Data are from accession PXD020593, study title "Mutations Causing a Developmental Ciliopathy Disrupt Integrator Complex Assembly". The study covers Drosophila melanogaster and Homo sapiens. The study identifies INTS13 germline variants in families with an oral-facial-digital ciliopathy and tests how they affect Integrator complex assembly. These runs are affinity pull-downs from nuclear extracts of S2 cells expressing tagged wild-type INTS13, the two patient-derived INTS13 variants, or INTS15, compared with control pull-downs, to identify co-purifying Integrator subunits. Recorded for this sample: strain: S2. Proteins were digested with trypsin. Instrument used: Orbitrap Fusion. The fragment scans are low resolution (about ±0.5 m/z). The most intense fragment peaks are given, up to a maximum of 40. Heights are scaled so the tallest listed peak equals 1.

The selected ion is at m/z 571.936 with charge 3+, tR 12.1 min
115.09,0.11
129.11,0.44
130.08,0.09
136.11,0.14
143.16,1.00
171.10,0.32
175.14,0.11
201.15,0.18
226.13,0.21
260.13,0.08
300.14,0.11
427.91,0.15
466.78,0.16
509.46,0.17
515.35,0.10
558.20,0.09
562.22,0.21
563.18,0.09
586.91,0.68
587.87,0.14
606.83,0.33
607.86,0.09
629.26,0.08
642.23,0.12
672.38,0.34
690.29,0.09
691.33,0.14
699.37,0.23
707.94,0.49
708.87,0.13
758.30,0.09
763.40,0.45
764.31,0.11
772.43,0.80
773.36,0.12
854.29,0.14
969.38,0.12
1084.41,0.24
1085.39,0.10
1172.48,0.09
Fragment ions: 129.11 (y1-H2O), 136.11 (Imm-Y), 143.16 (a2), 171.10 (b2), 300.14 (b3), 427.91 (y6++), 515.35 (y12+++), 562.22 (y4), 563.18 (y4 iso1), 606.83 (y9++), 672.38 (y10++), 691.33 (y5), 707.94 (y11++), 763.40 (y12-H2O++), 772.43 (y12++), 854.29 (y6), 969.38 (y7), 1084.41 (y8), 1085.39 (y8 iso1)
First choice: AVEAMKDDYEC(cam)VRK [confident]
PTMs: carbamidomethylation on C11
Molecular formula: C71H116N20O25S2
Theoretical neutral mass: 1712.7862 Da
Bond coverage: 9 of 13
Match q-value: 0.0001
Source protein: Integrator complex subunit 4 (IntS4, Q9W3E1)
Location: 294-307
Taxon: Drosophila melanogaster
Residues whose order the peaks leave open: A1-V2, C11-K14